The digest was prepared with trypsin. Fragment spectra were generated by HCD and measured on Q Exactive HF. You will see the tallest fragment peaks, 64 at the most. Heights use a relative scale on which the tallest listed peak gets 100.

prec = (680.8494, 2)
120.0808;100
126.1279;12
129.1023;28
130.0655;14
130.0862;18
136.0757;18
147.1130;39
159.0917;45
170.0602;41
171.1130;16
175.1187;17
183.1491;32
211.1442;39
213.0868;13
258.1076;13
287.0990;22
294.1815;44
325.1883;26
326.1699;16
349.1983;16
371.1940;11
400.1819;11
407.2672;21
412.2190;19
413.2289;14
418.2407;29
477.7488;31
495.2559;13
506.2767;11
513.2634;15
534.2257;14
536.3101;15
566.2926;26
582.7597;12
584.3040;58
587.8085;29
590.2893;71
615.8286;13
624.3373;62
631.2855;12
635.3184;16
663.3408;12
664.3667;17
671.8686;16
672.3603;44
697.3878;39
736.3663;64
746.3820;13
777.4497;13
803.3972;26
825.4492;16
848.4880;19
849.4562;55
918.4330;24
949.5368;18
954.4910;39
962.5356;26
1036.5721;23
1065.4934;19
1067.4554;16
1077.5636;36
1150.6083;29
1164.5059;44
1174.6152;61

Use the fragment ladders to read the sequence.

The precursor sits at m/z 680.8494 with charge 2+, so the neutral mass is 1359.684 Da.

Reading the y ions from the C-terminus, with water plus a proton (19.018) as the start:
y1 175.1187: +156.1009 = R
y(n) 506.2767: +331.1580 = an open gap
y(n) 635.3184: +129.0417 = E
y(n) 736.3663: +101.0479 = T
y(n) 849.4562: +113.0899 = L/I
y(n) 962.5356: +113.0794 = L/I
y(n) 1077.5636: +115.0280 = D
y(n) 1174.6152: +97.0516 = P
The last y ion falls 186.08 short of MH+, which corresponds to W

Putting the steps together: WPDLLTE{331.1580}R. This is not a full sequence. L stands for leucine or isoleucine, which have the same mass.

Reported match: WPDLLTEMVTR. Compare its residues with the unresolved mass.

Gap 331.1580 -> MVT (331.157)
The peptide's calculated mass is 1359.686 Da.

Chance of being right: 0.99
Fragment matches: 159.0917 [immonium W]; 175.1187 [y1]; 326.1699 [int(PDL)]; 506.2767 [y4]; 587.8085 [y10 2+]; 635.3184 [y5]; 736.3663 [y6]; 849.4562 [y7]; 962.5356 [y8]; 1077.5636 [y9]; 1174.6152 [y10]
Probable co-eluting peptide: DGNLVDDFVFDGGVGDVGSR, 3+, precursor 680.65. Ions: 287.0990 [b3]; 400.1819 [b4]; 418.2407 [y4]; 590.2893 [y6]; 746.3820 [y8]; 803.3972 [y9]; 918.4330 [y10]; 1065.4934 [y11]